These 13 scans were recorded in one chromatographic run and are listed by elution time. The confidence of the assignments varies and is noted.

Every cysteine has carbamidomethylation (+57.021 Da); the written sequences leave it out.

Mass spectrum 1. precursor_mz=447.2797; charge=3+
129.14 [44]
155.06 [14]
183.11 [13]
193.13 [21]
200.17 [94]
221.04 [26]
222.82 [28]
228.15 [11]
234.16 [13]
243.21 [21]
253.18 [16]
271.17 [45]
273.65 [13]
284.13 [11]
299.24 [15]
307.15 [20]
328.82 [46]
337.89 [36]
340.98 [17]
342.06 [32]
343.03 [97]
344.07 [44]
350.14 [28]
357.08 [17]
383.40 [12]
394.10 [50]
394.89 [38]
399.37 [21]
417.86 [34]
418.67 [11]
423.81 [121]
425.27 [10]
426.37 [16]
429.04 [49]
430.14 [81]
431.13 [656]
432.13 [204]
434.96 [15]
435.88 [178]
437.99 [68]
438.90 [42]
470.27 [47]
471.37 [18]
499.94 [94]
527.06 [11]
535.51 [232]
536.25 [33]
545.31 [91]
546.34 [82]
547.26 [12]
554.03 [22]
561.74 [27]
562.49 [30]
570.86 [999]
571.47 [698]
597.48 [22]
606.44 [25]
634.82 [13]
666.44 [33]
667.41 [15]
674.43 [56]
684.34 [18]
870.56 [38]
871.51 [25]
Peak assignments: [(546.34, "y5"), (674.43, "y6"), (337.89, "y6^2"), (870.56, "y8"), (435.88, "y8^2"), (499.94, "y10^2"), (535.51, "y11^2"), (570.86, "y12^2"), (423.81, "y13^3"), (200.17, "b2"), (271.17, "b3"), (399.37, "b5"), (470.27, "b6"), (666.44, "b8"), (554.03, "b12^2"), (597.48, "b13^2"), (129.14, "y1-H2O"), (243.21, "a3"), (545.31, "b12-NH3^2 or b12-H2O^2"), (471.37, "b6 M+1"), (547.26, "y5 M+1"), (667.41, "b8 M+1"), (871.51, "y8 M+1")]
Best match: AKAAGAPVKVNVSK
Confidence: confident, 99%
Calculated mass: 1338.7983 Da

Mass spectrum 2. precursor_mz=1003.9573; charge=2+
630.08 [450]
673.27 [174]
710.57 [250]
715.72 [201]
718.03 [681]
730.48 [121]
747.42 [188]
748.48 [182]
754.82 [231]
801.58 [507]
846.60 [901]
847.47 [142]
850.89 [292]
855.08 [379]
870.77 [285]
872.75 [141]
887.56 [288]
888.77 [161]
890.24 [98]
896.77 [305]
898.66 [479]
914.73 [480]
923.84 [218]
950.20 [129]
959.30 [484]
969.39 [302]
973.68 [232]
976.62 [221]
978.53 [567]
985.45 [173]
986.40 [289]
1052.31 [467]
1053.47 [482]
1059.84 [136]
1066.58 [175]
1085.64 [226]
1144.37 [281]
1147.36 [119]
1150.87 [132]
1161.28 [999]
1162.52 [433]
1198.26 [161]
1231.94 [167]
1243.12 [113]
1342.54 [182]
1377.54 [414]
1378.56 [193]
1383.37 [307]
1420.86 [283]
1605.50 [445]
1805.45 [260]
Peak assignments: [(630.08, "y5"), (846.60, "y7"), (959.30, "b8"), (1161.28, "b10"), (1377.54, "b12"), (1605.50, "b14"), (1144.37, "b10-NH3 or y10-H2O"), (847.47, "y7 M+1"), (1378.56, "b12 M+1")]
Best match: SGHYERDNSDTDVENIR
Confidence: probable, 90%
Calculated mass: 2005.8726 Da

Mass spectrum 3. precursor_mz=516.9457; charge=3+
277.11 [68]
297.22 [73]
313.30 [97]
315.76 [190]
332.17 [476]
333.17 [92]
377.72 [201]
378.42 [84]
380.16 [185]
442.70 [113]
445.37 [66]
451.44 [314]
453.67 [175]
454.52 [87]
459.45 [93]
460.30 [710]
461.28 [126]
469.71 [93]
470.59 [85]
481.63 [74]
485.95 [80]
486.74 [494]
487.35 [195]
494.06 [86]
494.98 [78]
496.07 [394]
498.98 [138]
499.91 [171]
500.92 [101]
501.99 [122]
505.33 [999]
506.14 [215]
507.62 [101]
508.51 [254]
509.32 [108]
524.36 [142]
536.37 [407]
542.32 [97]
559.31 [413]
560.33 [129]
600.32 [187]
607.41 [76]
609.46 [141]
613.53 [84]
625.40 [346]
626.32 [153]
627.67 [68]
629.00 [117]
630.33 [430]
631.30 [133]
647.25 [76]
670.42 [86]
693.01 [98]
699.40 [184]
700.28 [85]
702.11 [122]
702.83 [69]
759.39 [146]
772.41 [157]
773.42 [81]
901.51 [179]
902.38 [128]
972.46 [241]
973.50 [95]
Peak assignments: [(332.17, "y3"), (559.31, "y5"), (630.33, "y6"), (315.76, "y6^2"), (759.39, "y7"), (380.16, "y7^2"), (453.67, "y8^2"), (542.32, "b5"), (496.07, "b9^2"), (297.22, "b3-H2O"), (625.40, "b6-H2O"), (772.41, "b7-H2O"), (451.44, "b8-H2O^2"), (972.46, "b9-H2O"), (486.74, "b9-H2O^2"), (536.37, "b10-H2O^2"), (600.32, "b11-H2O^2"), (629.00, "b12-H2O^2"), (693.01, "b13-H2O^2"), (460.30, "y4 or b8^2"), (702.11, "b13^2 or y13-NH3^2"), (560.33, "y5 M+1"), (631.30, "y6 M+1"), (773.42, "b7-H2O M+1"), (973.50, "b9-H2O M+1")]
Best match: EGQKVTFEAVQGQK
Confidence: confident, 99%
Calculated mass: 1547.7944 Da

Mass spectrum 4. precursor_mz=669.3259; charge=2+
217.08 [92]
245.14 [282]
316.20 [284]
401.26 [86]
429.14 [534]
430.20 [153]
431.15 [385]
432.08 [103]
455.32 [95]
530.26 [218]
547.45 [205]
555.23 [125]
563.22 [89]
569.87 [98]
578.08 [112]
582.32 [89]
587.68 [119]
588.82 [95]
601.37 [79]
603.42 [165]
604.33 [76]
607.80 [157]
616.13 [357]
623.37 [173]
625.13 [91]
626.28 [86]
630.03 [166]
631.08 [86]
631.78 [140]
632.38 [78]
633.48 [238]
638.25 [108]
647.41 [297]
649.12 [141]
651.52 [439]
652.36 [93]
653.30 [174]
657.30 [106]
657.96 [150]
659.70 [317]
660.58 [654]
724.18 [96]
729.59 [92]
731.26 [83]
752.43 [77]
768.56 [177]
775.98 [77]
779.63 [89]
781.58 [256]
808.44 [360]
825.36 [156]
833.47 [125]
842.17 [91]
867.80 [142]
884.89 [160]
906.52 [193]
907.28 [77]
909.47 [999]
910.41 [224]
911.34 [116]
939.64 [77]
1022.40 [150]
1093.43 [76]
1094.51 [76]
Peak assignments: [(623.37, "y5"), (808.44, "y7"), (909.47, "y8"), (455.32, "y8^2"), (547.45, "y10^2"), (245.14, "b2"), (316.20, "b3"), (429.14, "b4"), (530.26, "b5"), (217.08, "a2"), (401.26, "a4"), (660.58, "precursor-H2O^2"), (430.20, "b4 M+1"), (910.41, "y8 M+1")]
Best match: DEAITGQSEM[Oxidation]LK
Confidence: confident, 99%
Calculated mass: 1336.6180 Da

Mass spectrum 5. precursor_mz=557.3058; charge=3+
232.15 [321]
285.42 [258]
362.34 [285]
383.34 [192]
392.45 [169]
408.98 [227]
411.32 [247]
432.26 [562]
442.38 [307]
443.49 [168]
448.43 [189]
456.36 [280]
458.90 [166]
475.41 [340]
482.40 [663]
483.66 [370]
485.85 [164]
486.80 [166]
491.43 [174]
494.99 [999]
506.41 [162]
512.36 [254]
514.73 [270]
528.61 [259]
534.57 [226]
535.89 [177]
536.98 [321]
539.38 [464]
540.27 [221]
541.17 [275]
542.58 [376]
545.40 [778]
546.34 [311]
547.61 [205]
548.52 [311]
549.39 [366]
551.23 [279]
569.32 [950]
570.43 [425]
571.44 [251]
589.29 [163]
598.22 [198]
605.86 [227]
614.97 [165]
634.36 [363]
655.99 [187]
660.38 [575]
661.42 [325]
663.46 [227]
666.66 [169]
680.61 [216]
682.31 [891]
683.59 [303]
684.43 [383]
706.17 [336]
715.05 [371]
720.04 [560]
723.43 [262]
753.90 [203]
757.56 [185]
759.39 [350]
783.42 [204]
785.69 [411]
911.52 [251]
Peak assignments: [(232.15, "y2"), (432.26, "y4"), (569.32, "y5"), (682.31, "y6"), (783.42, "y7"), (392.45, "y7^2"), (911.52, "y9"), (456.36, "y9^2"), (614.97, "y12^2"), (757.56, "y15^2"), (442.38, "b4"), (589.29, "b5"), (660.38, "b6"), (759.39, "b7"), (408.98, "b8^2"), (494.99, "b10^2"), (720.04, "b14^2"), (485.85, "b10-H2O^2"), (570.43, "y5 M+1"), (661.42, "b6 M+1")]
Best match: RLGDFAVGATLHAEGR
Confidence: confident, 99%
Calculated mass: 1668.8696 Da

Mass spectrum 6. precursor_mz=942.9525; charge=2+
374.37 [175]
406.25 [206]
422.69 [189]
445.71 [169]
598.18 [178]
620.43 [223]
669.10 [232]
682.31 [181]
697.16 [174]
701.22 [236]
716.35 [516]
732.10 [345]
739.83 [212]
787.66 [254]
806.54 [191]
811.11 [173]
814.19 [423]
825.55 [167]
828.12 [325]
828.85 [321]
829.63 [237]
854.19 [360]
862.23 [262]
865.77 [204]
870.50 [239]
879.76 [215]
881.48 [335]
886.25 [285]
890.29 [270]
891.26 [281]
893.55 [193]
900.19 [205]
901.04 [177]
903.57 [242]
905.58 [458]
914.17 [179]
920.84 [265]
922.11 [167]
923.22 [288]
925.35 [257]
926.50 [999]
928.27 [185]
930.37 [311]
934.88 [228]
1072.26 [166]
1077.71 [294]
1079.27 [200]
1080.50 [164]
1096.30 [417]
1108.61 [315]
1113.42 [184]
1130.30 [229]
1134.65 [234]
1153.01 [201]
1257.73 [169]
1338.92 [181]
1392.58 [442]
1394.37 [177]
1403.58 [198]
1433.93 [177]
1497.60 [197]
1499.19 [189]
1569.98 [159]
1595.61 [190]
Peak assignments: [(374.37, "y3"), (716.35, "y6"), (787.66, "y7"), (1108.61, "y10")]
Best match: FGNAGQSDYSAANEVLNK
Confidence: possible, 60%

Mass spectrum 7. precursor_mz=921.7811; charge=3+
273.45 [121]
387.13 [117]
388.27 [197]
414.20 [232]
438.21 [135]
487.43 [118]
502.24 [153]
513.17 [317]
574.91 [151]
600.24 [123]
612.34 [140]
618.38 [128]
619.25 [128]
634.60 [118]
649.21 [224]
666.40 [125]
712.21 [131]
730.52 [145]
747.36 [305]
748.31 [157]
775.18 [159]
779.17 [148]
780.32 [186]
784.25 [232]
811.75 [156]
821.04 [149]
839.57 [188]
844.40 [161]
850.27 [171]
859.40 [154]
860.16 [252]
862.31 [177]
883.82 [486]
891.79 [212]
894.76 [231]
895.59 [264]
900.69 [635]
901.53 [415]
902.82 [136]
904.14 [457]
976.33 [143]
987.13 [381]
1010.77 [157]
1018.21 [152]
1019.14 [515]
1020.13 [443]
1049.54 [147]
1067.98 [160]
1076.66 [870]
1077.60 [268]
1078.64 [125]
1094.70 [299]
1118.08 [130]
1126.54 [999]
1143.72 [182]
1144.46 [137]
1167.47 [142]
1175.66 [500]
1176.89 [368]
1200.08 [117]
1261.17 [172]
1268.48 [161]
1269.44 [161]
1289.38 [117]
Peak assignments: [(273.45, "y4^2"), (388.27, "y6^2"), (1019.14, "y16^2"), (1076.66, "y17^2"), (1175.66, "y19^2"), (784.25, "y19^3"), (1289.38, "y22^2"), (883.82, "y23^3"), (414.20, "b5"), (513.17, "b6"), (612.34, "b7")]
Best match: DAGGLVVDSYTKPYPYM[Oxidation]DDDIRTR
Confidence: confident, 99%
Calculated mass: 2762.2858 Da

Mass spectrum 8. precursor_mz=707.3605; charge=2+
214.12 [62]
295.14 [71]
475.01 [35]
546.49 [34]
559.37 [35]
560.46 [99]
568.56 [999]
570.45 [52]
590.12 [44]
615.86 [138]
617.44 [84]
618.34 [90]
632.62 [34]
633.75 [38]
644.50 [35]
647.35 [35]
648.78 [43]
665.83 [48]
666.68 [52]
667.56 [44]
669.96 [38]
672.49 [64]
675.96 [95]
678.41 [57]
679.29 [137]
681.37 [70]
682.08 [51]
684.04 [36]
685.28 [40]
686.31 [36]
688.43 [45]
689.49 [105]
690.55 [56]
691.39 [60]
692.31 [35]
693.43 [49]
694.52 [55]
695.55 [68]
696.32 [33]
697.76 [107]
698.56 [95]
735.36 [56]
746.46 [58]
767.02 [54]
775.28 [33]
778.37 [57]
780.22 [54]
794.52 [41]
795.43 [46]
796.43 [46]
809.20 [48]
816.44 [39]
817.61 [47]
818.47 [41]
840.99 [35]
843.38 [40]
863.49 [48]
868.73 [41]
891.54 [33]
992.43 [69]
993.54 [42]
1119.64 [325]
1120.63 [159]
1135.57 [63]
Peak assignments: [(647.35, "y7"), (778.37, "y8"), (891.54, "y9"), (1135.57, "y11"), (568.56, "y11^2"), (618.34, "b5-H2O"), (992.43, "b9-H2O"), (993.54, "b9-H2O M+1")]
Best match: FMPM[Oxidation]LMTAAGTVK
Confidence: possible, 50%
Other contenders: FM[Oxidation]PMLMTAAGTVK (possible, 45%)
These differ only in where the modification sits.

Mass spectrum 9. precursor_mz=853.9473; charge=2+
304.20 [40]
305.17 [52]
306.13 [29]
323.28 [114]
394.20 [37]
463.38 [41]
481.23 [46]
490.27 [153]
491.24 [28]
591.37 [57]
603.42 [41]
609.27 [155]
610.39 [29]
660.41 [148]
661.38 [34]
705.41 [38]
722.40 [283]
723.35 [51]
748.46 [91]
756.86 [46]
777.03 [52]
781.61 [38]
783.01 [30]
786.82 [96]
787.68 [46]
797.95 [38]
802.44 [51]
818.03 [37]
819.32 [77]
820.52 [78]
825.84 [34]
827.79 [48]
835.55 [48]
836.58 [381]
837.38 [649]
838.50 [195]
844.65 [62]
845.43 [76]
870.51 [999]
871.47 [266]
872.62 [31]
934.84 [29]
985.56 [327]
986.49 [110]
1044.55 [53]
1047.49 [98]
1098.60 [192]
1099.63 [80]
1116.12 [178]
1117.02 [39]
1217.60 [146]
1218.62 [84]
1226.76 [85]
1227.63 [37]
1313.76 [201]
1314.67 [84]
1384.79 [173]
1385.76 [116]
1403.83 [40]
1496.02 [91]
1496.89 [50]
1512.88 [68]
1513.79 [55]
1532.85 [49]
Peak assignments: [(304.20, "y2"), (490.27, "y3"), (603.42, "y4"), (660.41, "y5"), (870.51, "y7"), (985.56, "y8"), (1098.60, "y9"), (1226.76, "y10"), (1313.76, "y11"), (1384.79, "y12"), (1512.88, "y13"), (756.86, "y13^2"), (323.28, "b3"), (394.20, "b4"), (481.23, "b5"), (609.27, "b6"), (722.40, "b7"), (837.38, "b8"), (1047.49, "b10"), (1217.60, "b12"), (1403.83, "b13"), (1532.85, "b14"), (305.17, "b3-H2O"), (463.38, "b5-H2O"), (591.37, "b6-H2O"), (705.41, "b7-NH3"), (819.32, "b8-H2O"), (820.52, "b8-NH3"), (491.24, "y3 M+1"), (610.39, "b6 M+1"), (661.38, "y5 M+1"), (723.35, "b7 M+1"), (838.50, "b8 M+1"), (871.47, "y7 M+1"), (986.49, "y8 M+1"), (1099.63, "y9 M+1"), (1218.62, "b12 M+1"), (1227.63, "y10 M+1"), (1314.67, "y11 M+1"), (1513.79, "y13 M+1")]
Best match: GHQASQLDPLGLWER
Confidence: confident, 99%
Calculated mass: 1705.8536 Da

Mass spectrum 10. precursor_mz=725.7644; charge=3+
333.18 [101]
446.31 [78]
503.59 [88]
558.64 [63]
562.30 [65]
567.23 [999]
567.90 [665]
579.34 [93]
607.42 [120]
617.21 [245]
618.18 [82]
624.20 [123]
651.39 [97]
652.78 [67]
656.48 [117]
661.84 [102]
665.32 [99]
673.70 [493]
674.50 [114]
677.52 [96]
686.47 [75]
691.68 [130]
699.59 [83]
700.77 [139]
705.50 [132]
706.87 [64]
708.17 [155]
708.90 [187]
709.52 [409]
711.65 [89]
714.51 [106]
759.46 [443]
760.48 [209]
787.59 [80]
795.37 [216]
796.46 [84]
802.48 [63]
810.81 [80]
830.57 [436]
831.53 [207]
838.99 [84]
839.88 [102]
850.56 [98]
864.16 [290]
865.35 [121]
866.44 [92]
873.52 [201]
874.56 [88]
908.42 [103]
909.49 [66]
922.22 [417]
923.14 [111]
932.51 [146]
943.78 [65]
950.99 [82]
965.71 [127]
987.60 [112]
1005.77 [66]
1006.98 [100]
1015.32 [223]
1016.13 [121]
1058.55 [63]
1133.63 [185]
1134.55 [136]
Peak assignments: [(333.18, "y3"), (446.31, "y4"), (759.46, "y7"), (830.57, "y8"), (943.78, "y9"), (1005.77, "b10"), (503.59, "b10^2"), (617.21, "b12^2"), (673.70, "b13^2"), (708.90, "b14^2"), (922.22, "b18^2"), (965.71, "b19^2"), (1015.32, "b20^2"), (760.48, "y7 M+1"), (831.53, "y8 M+1")]
Best match: NPVKLPAGVEINLAGQQLSVK
Confidence: probable, 90%
Calculated mass: 2174.2423 Da

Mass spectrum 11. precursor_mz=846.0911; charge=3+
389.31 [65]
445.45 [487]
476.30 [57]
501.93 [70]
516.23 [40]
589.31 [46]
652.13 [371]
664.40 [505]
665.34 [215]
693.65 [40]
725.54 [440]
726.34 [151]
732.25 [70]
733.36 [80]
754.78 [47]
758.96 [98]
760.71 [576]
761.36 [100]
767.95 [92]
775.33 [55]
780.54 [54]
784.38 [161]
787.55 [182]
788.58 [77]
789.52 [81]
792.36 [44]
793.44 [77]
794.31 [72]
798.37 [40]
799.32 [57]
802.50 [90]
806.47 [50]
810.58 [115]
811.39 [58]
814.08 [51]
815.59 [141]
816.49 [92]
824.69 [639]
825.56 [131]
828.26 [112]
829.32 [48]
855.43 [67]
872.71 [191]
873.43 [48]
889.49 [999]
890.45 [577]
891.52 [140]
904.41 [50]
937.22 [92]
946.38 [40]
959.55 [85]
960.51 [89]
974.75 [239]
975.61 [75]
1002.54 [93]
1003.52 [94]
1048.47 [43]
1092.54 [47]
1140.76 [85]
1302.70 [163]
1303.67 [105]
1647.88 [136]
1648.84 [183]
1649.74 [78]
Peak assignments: [(664.40, "y6"), (792.36, "y7"), (889.49, "y8"), (445.45, "y8^2"), (1002.54, "y9"), (501.93, "y9^2"), (872.71, "y16^2"), (946.38, "y17^2"), (974.75, "y18^2"), (1048.47, "y19^2"), (760.71, "y21^3"), (784.38, "y22^3"), (589.31, "b6"), (793.44, "b8"), (767.95, "b15^2"), (1647.88, "b16"), (824.69, "b16^2"), (815.59, "b16-H2O^2"), (937.22, "b18^2 or y17-H2O^2"), (665.34, "y6 M+1"), (890.45, "y8 M+1")]
Best match: ADAPSFGFGPGDKTWLPQPASYAR
Confidence: probable, 90%
Calculated mass: 2535.2183 Da

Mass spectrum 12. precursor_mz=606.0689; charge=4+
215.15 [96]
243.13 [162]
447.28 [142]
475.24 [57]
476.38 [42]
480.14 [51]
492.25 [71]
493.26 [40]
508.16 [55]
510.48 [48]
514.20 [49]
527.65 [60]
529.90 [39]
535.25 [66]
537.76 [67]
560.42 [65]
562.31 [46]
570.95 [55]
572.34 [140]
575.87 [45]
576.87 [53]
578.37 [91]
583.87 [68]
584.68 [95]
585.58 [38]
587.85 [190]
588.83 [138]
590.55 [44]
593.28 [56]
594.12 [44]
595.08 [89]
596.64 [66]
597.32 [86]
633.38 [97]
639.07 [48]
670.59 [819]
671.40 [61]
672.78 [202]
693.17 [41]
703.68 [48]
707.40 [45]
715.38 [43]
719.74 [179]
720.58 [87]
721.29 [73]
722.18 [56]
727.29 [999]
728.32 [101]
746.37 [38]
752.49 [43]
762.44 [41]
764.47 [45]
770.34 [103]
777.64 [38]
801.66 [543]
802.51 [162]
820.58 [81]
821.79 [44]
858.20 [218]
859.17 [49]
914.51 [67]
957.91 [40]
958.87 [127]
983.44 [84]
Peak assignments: [(475.24, "y3"), (578.37, "y9^2"), (670.59, "y11^2"), (447.28, "y11^3"), (719.74, "y12^2"), (801.66, "y13^2"), (858.20, "y14^2"), (572.34, "y14^3"), (914.51, "y15^2"), (672.78, "y17^3"), (727.29, "y18^3"), (770.34, "y19^3"), (243.13, "b2"), (707.40, "b6"), (820.58, "b7"), (983.44, "b8"), (215.15, "a2")]
Best match: LEYTSLLYVPSHAPFDLYHR
Confidence: confident, 99%
Calculated mass: 2420.2165 Da

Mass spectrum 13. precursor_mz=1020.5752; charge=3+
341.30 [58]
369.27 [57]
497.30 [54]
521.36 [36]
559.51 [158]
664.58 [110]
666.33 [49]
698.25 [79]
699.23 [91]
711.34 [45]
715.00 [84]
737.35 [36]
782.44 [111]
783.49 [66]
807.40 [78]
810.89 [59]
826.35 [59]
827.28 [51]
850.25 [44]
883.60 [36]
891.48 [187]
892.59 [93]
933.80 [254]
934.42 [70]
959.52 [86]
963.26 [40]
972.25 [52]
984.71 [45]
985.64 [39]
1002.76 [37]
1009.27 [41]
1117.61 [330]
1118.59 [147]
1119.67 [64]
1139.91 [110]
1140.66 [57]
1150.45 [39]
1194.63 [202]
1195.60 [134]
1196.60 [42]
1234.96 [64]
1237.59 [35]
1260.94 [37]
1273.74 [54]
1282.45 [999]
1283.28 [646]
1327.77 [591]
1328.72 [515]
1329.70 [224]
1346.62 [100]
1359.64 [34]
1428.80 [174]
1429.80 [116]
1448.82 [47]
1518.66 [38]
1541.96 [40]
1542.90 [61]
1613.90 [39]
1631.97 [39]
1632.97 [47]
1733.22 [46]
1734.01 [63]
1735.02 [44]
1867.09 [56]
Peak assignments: [(737.35, "y6"), (891.48, "y8"), (1117.61, "y10"), (559.51, "y10^2"), (1327.77, "y12"), (664.58, "y12^2"), (1428.80, "y13"), (715.00, "y13^2"), (1541.96, "y14"), (933.80, "y18^2"), (1139.91, "y21^2"), (1282.45, "y24^2"), (1346.62, "y25^2"), (959.52, "y27^3"), (369.27, "b4"), (497.30, "b5"), (782.44, "b8"), (1194.63, "b11"), (1631.97, "b16"), (1613.90, "b16-H2O"), (341.30, "a4"), (783.49, "b8 M+1"), (892.59, "y8 M+1"), (1118.59, "y10 M+1"), (1195.60, "b11 M+1"), (1328.72, "y12 M+1"), (1429.80, "y13 M+1"), (1632.97, "b16 M+1")]
Best match: LAALKPGMPWEPGVALTPLPEPGKSDFLK
Confidence: probable, 90%
Calculated mass: 3058.6566 Da

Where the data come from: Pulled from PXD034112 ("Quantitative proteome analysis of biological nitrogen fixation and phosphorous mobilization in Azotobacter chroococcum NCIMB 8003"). Enzymatic digestion was performed using trypsin. Spectra were recorded on Orbitrap Fusion using CID fragmentation. Fragment masses are of low resolution, good to about 0.5 m/z.